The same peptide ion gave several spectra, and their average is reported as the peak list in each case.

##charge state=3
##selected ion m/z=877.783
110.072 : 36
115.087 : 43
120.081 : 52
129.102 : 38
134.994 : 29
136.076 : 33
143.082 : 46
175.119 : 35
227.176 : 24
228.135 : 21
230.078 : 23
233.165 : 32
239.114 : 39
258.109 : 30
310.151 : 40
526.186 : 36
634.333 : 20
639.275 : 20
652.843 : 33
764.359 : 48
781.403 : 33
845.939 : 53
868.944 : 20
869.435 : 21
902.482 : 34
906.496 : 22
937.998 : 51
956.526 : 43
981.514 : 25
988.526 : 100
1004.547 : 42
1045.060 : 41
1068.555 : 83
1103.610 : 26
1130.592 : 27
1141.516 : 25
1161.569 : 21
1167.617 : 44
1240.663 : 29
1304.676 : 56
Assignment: AADNGNLTAISWIHVSSLFLQAM[+15.9949]R (prob. 99%)
Modifications: oxidation on M23
Cleavages seen: 16 of 23
Species: Escherichia coli
Peak assignments: 110.072 [H immonium], 115.087 [a2+], 120.081 [F immonium], 143.082 [b2+], 175.119 [y1+], 228.135 [int NL], 230.078 [int DN], 258.109 [b3+], 526.186 [b6-NH3+], 634.333 [y5+], 639.275 [b7-NH3+], 652.843 [y11++], 781.403 [y6+], 845.939 [y14++], 869.435 [b17++], 902.482 [y15++], 937.998 [y16++], 956.526 [y17-CH4SO++], 981.514 [y8+], 988.526 [y17++], 1004.547 [y9-CH4SO+], 1045.060 [y18++], 1068.555 [y9+], 1103.610 [y10-CH4SO+], 1130.592 [y20++], 1167.617 [y10+], 1304.676 [y11+]

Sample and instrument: The sample was obtained from Escherichia coli. Fragmentation method: HCD.